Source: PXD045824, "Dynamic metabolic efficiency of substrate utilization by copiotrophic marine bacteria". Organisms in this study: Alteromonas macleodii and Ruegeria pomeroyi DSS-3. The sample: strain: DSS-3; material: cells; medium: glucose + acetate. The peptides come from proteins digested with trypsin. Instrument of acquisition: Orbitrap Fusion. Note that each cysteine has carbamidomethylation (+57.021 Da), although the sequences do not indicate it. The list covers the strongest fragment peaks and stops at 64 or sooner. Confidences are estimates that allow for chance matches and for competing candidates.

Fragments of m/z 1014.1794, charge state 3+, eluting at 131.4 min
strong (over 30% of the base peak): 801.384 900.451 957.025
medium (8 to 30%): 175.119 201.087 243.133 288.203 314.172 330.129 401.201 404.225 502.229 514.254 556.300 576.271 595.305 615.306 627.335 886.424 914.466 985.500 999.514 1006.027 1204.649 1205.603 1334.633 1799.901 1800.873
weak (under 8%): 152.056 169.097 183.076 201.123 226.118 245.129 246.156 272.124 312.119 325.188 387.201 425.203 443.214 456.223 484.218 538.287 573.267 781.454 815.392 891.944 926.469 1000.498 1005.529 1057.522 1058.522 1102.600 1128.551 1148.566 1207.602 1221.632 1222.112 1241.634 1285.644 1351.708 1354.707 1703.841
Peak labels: y(1) +R (175.12) | y(2) +A (246.16) | y(4) +GT (404.23) | y(6) +GD (576.27) | y(8) +PQ (801.38) | y(8)++ (401.20) | y(9) +L (914.47) | y(10) +A (985.50) | y(11) +Y (1148.57) | y(12) +G (1205.60) | y(13) +E (1334.63) | y(18) (1799.90) | y(18)++ (900.45) | y(24)++ (1207.60) | b(2) +EA (201.09) | b(3) +E (330.13) | b(4) +L (443.21) | b(5) +L (556.30) | b(6) +A (627.34) | b(11) (1128.55) | b(12) +L (1241.63) | y(4)-NH3 (387.20) | y(5)-NH3 (502.23) | y(18)-NH3++ (891.94) | b(2)-H2O (183.08) | b(3)-H2O (312.12) | b(4)-H2O (425.20) | b(5)-H2O (538.29) | internal AP (169.10) | internal PQ (226.12) | internal EL (243.13) | internal PF (245.13) | internal AEL (314.17) | internal PPGTLE (595.31)
Assignment: EAELLAPFAADLPPGTLEGYALPQGDGTAR, 0.99
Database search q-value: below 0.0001
Organism: Ruegeria pomeroyi
Observed mass: 3039.516 Da